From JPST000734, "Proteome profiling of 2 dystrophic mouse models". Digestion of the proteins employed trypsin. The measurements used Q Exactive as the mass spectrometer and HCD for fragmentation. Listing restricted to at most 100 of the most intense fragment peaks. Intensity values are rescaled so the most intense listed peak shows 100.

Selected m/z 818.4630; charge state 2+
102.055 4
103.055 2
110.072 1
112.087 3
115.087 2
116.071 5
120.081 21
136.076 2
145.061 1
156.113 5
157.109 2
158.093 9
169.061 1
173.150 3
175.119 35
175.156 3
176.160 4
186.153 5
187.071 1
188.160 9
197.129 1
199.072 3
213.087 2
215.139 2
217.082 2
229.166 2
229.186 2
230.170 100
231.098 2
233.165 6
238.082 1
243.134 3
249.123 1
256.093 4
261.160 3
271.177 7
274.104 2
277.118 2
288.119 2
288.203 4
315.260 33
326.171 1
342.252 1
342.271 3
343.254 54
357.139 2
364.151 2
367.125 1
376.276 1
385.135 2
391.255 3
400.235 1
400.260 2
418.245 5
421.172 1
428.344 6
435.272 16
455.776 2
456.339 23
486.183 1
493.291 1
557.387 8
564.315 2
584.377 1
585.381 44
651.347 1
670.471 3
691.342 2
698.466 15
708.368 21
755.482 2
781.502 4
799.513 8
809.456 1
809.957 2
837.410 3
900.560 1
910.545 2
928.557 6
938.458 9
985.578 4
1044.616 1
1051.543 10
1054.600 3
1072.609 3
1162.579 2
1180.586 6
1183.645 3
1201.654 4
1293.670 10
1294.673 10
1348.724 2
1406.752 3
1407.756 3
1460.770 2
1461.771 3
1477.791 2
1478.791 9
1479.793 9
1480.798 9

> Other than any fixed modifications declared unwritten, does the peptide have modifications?
Yes, it carries a TMT 6/10/11-plex tag on the N-terminus.

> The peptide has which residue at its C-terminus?
R (arginine).

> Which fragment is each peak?
102.06 [immonium E], 112.09 [immonium R-NH3], 120.08 [immonium F], 145.06 [internal GS], 157.11 [y1-H2O], 158.09 [y1-NH3], 169.06 [internal EG-H2O], 175.12 [y1], 187.07 [internal EG], 197.13 [internal IT-H2O], 199.07 [internal SE-H2O], 213.09 [internal TE-H2O], 215.14 [internal IT], 217.08 [internal SE], 230.17 [tag ion], 231.10 [internal TE], 233.17 [internal FL-CO], 243.13 [internal LE], 249.12 [internal EF-CO], 256.09 [internal EGS-H2O], 261.16 [internal FL], 271.18 [y2-NH3], 274.10 [internal EGS], 277.12 [internal EF], 288.12 [internal TEG], 288.20 [y2], 315.26 [a1], 343.25 [b1], 364.15 [internal SEF], 418.25 [y3-NH3], 421.17 [internal GSEF], 428.34 [a2], 435.27 [y3], 456.34 [b2], 557.39 [a3], 564.32 [y4], 585.38 [b3], 651.35 [y5], 670.47 [a4], 691.34 [y6-NH3], 698.47 [b4], 708.37 [y6], 781.50 [b5-H2O], 799.51 [b5], 809.46 [p-H2O^2], 809.96 [p-H2O^2 M+1], 837.41 [y7], 900.56 [a6], 910.55 [b6-H2O], 928.56 [b6], 938.46 [y8], 985.58 [b7], 1044.62 [a8], 1051.54 [y9], 1054.60 [b8-H2O], 1072.61 [b8], 1162.58 [y10-H2O], 1180.59 [y10], 1183.65 [b9-H2O], 1201.65 [b9], 1293.67 [y11], 1294.67 [y11 M+1], 1348.72 [b10]

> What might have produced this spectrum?
#1 [+229.1629]-LLEITEGSEFLR: 99%

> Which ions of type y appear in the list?
y1, y2, y3, y4, y5, y6, y7, y8, y9, y10 and y11.